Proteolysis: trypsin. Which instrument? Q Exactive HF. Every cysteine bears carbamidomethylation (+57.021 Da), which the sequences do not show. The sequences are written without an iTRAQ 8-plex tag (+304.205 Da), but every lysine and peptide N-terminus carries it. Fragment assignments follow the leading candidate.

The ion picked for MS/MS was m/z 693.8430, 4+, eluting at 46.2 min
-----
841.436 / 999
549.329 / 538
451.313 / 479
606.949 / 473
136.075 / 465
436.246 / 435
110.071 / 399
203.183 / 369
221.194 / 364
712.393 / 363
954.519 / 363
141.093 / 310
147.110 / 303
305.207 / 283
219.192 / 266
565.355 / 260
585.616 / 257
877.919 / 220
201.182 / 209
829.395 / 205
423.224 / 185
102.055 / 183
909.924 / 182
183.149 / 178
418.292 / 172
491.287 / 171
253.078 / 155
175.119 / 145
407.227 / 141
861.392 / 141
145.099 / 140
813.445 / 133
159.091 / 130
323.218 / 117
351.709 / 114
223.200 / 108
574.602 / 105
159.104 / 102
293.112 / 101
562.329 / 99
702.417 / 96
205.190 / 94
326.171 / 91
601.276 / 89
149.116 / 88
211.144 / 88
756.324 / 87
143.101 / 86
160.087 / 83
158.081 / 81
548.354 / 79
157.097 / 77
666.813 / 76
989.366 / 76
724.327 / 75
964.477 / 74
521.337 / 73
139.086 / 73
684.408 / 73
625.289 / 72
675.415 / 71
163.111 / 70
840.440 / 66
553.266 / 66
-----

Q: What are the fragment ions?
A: immonium E (102.055), immonium H (110.071), immonium Y (136.075), internal LP-CO (183.149), internal LP (211.144), internal YE (293.112), internal PLD (326.171), y3^2 (351.709), y4-NH3^2 (407.227), b1 (436.246), y1 (451.313), a2 (521.337), b2 (549.329), y6^2 (553.266), y2 (565.355), y12^3 (574.602), y13^3 (606.949), y8^2 (625.289), a3 (684.408), y3 (702.417), b3 (712.393), y10-CH4SO^2 (724.327), y10^2 (756.324), y4-NH3 (813.445), y12-CH4SO^2 (829.395), b4 (841.436), y12^2 (861.392), y13-CH4SO^2 (877.919), y13^2 (909.924), b5 (954.519)

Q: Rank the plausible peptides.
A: MLYELPPLDM[Oxidation]GSCDQHNK, probability 99%